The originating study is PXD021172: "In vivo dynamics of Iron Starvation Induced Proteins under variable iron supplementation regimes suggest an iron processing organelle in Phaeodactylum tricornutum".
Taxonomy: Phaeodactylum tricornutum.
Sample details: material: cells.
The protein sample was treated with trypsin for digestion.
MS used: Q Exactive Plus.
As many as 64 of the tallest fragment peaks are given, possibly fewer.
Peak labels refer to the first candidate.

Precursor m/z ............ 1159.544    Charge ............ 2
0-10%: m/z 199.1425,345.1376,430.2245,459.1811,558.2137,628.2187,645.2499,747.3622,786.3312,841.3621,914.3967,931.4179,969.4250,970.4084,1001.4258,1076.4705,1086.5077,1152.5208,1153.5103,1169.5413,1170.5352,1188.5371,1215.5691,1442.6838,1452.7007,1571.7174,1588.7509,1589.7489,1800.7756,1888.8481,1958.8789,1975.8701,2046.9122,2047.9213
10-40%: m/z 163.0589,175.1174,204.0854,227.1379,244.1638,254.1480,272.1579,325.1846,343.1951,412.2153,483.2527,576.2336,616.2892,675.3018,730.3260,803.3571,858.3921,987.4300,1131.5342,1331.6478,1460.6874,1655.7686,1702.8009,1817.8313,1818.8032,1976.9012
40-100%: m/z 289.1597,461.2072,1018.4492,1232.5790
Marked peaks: 175.1174: y1 +R; 289.1597: y2 +N; 461.2072: y4 +GD; 576.2336: y5 +D; 675.3018: y6 +V; 803.3571: y7 +Q; 931.4179: y8 +Q; 1018.4492: y9 +S; 1131.5342: y10 +I; 1232.5790: y11 +T; 1331.6478: y12 +V; 1460.6874: y13 +E; 1588.7509: y14 +Q; 1702.8009: y15 +N; 1817.8313: y16 +D; 1888.8481: y17 +A; 1975.8701: y18 +S; 2046.9122: y19 +A; 272.1579: b2 +(+57.02)-LT; 343.1951: b3 +A; 430.2245: b4 +S; 616.2892: b6 +AD; 730.3260: b7 +N; 858.3921: b8 +Q; 987.4300: b9 +E; 1086.5077: b10 +V; 786.3312: y7-NH3; 914.3967: y8-NH3; 1001.4258: y9-NH3; 1442.6838: y13-H2O; 1571.7174: y14-NH3; 1800.7756: y16-NH3; 254.1480: b2-H2O; 325.1846: b3-H2O; 412.2153: b4-H2O; 483.2527: b5-H2O; 841.3621: b8-NH3; 969.4250: b9-H2O; 970.4084: b9-NH3; 1169.5413: b11-H2O; 244.1638: a2; 345.1376: int(ASAD); 1170.5352: b11-H2O 13C; 1589.7489: y14 13C; 2047.9213: y19 13C
Assignment: (+57.02)-LTASADNQEVTISQQVDGDNR (0.40)
Neutral mass: 2317.073 Da